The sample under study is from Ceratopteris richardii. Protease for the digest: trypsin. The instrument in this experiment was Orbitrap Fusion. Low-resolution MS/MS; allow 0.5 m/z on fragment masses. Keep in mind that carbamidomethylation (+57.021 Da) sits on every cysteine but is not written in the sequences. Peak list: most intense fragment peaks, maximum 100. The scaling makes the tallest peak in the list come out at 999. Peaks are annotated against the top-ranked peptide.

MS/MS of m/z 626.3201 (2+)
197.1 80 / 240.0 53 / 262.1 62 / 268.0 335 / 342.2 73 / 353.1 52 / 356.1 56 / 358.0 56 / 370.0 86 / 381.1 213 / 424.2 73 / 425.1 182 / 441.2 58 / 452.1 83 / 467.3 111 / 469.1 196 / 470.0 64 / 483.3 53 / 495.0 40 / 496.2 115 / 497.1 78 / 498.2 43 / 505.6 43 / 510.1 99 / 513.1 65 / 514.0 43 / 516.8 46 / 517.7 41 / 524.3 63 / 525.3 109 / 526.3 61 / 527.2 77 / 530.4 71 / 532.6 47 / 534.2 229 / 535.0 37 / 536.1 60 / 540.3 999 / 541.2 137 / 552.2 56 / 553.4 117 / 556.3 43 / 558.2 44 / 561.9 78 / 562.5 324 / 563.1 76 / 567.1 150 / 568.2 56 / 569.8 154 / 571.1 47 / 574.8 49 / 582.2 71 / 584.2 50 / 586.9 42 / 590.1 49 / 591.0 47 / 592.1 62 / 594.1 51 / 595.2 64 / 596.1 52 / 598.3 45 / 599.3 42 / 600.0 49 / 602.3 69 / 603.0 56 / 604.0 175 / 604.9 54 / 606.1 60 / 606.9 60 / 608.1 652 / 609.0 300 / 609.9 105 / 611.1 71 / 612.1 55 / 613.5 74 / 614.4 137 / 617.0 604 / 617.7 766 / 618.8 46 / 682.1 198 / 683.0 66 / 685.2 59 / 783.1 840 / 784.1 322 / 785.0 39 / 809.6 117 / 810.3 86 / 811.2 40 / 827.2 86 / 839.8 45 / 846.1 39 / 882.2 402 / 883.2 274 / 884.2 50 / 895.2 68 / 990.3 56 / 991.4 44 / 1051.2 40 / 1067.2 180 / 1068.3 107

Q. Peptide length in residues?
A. Residue count: 12.

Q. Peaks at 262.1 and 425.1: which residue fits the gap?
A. Spacing 163.0 -> tyrosine (Y), residue mass 163.1.

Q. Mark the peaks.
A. 262.1 (y2); 353.1 (b4-NH3); 370.0 (b4); 425.1 (y3); 441.2 (a5); 452.1 (b5-NH3); 469.1 (b5); 470.0 (b5 isotope); 496.2 (y4); 534.2 (y10 2+); 552.2 (b6-H2O); 567.1 (y5); 568.2 (y5 isotope); 569.8 (y11 2+); 617.0 (prec-H2O 2+); 682.1 (y6); 683.0 (y6 isotope); 685.2 (b7); 783.1 (y7); 784.1 (y7 isotope); 810.3 (b9-NH3); 811.2 (b9-NH3 isotope); 827.2 (b9); 882.2 (y8); 883.2 (y8 isotope); 990.3 (b10); 991.4 (b10 isotope)

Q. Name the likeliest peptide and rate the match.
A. LAGQVTDAAYSR (confidence 0.99)